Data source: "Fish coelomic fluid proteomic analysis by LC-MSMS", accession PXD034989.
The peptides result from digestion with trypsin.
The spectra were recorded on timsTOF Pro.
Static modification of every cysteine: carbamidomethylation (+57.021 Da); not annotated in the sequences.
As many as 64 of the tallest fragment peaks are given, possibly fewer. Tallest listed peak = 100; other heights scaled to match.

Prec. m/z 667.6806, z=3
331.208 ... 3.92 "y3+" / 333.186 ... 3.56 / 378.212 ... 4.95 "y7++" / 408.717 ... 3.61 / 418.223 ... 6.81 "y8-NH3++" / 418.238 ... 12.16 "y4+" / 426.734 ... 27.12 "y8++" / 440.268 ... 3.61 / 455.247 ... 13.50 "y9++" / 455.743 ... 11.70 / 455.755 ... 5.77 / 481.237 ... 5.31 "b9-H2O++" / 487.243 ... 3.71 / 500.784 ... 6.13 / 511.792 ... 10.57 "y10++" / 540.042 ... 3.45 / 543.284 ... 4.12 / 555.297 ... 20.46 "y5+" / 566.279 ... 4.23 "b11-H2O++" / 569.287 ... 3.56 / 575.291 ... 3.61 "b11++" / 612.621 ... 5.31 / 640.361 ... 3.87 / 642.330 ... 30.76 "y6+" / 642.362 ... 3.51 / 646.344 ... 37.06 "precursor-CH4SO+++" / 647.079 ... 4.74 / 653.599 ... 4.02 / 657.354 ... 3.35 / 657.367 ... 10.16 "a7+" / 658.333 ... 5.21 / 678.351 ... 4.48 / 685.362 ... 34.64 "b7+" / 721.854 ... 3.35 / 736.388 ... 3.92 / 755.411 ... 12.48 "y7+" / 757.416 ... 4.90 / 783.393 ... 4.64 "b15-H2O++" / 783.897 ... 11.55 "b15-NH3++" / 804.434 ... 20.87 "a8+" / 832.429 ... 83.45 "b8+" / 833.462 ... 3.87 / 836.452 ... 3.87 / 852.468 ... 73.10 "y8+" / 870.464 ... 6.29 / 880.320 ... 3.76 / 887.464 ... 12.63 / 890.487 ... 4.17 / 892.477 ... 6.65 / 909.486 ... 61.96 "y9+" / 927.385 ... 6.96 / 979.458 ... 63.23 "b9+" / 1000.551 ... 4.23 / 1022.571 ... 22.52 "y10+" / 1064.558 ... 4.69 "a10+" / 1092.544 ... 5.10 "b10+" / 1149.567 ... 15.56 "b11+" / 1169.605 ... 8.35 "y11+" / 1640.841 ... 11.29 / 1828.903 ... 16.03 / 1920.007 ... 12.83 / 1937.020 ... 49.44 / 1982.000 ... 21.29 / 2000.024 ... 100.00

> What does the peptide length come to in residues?
A total of 19 residues.

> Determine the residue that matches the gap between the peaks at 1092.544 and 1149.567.
Gap 57.023: glycine (G), residue mass 57.021.

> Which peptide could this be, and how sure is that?
1) RPLGSSSFM[+15.9949]IGPLSHSGVR - near certain

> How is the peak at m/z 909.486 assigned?
What appears at m/z 909.486 is y9+, namely the last 9 residues (GPLSHSGVR), charge 1+.

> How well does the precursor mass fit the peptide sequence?
Referenced to the computed m/z of 667.6827, the error is -3.1 ppm.